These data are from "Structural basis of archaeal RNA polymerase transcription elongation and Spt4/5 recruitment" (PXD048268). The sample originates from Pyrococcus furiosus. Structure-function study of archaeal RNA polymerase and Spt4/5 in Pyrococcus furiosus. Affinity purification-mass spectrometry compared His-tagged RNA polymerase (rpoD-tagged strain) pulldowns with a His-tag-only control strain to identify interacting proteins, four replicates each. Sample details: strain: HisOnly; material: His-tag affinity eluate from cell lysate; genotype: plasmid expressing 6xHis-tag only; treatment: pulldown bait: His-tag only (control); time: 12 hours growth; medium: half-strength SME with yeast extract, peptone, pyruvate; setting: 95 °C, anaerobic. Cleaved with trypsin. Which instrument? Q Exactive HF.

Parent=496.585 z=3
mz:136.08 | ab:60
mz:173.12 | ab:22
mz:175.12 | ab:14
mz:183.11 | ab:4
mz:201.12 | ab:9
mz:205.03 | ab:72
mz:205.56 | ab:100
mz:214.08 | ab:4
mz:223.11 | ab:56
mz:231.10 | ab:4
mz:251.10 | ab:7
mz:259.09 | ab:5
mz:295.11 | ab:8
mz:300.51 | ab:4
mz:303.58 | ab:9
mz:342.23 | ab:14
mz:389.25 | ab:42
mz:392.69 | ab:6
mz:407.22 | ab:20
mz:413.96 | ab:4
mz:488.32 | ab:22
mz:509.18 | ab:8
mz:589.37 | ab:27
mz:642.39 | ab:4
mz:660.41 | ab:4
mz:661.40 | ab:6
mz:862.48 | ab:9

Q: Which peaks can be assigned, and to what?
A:
136.08,imm. Y
175.12,y1+
183.11,internal TV-H2O
201.12,internal TV
223.11,a2+
231.10,internal EE-CO
251.10,b2+
259.09,internal EE
389.25,y3+
488.32,y4+
509.18,b4+
589.37,y5+
642.39,y6-H2O+
660.41,y6+
862.48,y8-H2O+

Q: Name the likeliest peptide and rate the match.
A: SYEEVGYATVLTR, 0.99